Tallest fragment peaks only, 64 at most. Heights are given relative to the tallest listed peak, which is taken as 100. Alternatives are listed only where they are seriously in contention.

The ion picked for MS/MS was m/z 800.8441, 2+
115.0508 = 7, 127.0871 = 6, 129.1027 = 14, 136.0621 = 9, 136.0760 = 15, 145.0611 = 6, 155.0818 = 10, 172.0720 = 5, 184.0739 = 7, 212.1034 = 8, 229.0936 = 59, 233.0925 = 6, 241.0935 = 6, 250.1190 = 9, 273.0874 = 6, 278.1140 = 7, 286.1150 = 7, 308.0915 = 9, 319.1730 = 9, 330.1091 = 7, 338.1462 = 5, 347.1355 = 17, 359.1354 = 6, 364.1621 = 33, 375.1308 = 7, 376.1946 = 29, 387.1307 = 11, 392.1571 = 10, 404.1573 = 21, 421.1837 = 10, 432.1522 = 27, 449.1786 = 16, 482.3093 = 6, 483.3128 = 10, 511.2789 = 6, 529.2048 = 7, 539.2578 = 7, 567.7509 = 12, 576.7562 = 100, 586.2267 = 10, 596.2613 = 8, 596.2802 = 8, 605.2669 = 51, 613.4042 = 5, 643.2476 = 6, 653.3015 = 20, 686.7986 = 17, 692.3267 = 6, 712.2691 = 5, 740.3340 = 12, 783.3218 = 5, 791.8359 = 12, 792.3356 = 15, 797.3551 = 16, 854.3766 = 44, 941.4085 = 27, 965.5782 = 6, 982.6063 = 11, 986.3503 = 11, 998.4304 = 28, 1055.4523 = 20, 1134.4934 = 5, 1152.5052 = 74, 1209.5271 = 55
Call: GGNYGPGGSGGSGGYGGRS
Posterior probability: 99%
Close rivals: none close
Elemental formula: C64H93N23O26; Theoretical neutral mass: 1599.6662 Da; Share of listed intensity explained: 80%; Protein: Heterogeneous nuclear ribonucleoproteins A2/B1 (Hnrnpa2b1, O88569); Residues: 333-351; Organism: Mus musculus; Order not fixed by the main ion series: G17-S19
Peaks accounted for: y(14)++ = 576.76, y(14) = 1152.51, b(3) = 229.09, y(15) = 1209.53, y(15)++ = 605.27, y(10) = 854.38, a(4) = 364.16, y(4) = 376.19, y(12) = 998.43, y(11) = 941.41, b(5)-NH3 = 432.15, y(13) = 1055.45, y(7) = 653.30, y(16)++ = 686.80, y(9) = 797.36, b(5) = 449.18, p-NH3++ = 792.34, imm. Y = 136.08, p-H2O++ = 791.84, y(8) = 740.33, y(14)-H2O++ = 567.75, b(4) = 392.16, a(5) = 421.18, b(7)-NH3 = 586.23, internal-GP = 155.08, internal-NY-CO = 250.12, y(3) = 319.17, y(15)-H2O++ = 596.26, internal-GPG = 212.10, y(6) = 596.28, y(5) = 539.26, internal-NY = 278.11, b(2) = 115.05, b(4)-NH3 = 375.13, b(6)-NH3 = 529.20, b(8)-NH3 = 643.25, internal-GP-CO = 127.09, internal-GS = 145.06, internal-GN = 172.07, y(14)-H2O = 1134.49

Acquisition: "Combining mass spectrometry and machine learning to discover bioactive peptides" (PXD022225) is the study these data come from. This sample is of Mus musculus origin. There was no protease digestion in this experiment. The data were collected using HCD fragmentation.